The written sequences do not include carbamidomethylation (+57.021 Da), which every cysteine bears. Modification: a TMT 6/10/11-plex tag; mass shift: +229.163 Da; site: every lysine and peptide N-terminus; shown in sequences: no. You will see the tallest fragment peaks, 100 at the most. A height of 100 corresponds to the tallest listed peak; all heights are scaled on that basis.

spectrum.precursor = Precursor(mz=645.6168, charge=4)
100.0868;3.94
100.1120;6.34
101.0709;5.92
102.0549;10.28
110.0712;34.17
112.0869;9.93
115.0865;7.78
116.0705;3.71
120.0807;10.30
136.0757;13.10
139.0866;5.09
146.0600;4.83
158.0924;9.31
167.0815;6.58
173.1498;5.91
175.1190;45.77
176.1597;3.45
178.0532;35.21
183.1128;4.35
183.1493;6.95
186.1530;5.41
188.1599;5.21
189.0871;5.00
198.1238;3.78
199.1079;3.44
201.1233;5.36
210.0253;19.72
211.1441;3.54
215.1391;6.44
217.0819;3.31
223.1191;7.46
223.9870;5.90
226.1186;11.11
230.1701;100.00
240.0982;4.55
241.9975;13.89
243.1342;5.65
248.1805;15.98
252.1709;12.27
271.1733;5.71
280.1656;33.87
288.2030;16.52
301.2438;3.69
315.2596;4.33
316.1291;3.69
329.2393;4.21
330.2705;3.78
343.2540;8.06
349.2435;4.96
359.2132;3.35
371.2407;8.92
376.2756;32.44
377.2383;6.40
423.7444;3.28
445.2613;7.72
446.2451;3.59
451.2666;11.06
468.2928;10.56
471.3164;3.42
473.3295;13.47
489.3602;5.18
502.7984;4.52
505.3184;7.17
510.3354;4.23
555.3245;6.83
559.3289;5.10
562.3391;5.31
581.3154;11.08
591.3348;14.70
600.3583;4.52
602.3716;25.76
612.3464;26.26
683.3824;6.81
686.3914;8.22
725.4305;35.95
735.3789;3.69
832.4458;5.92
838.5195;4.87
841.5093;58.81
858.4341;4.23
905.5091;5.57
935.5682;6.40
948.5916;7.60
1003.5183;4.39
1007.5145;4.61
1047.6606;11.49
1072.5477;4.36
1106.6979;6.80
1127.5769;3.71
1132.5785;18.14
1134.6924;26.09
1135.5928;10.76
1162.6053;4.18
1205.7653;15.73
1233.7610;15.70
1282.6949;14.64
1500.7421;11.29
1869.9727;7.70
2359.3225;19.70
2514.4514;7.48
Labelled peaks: 101.0709 = Imm-Q, 102.0549 = Imm-E, 112.0869 = Imm-R-NH3, 120.0807 = Imm-F, 230.1701 = cleaved tag, 349.2435 = a1+, 376.2756 = y1+, 377.2383 = b1+, 505.3184 = y2+, 591.3348 = b3+, 602.3716 = y3+, 841.5093 = y5-CH4SO+, 905.5091 = y5+, 948.5916 = b4+, 1047.6606 = b5+, 1106.6979 = a6+, 1134.6924 = b6+, 1205.7653 = a7+, 1233.7610 = b7+, 1282.6949 = y9-CH4SO+
ID: FVDKVSVPQTDM[Oxidation]RPEK
Assignment confidence: 99%
Chemical formula: C106[13C]12H194N25[15N]3O33S | Calculated monoisotopic mass: 2578.4397 Da | Intensity explained: 35% | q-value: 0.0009 | Organism: Homo sapiens | Measured neutral mass: 2578.438 Da | Order not fixed by the main ion series: V2-D3, P8-D11, M12-R13

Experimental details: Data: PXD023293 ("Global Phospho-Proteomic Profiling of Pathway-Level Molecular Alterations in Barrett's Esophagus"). Organism(s): Homo sapiens. Experimental condition: material: esophageal biopsy; multiplexed: Barrett's esophagus, paired adjacent normal and non-Barrett's control biopsies. Digestion: trypsin. The mass spectrometer used for acquisition was Q Exactive HF-X. Charge deconvolution was applied to those fragments whose charge was readable.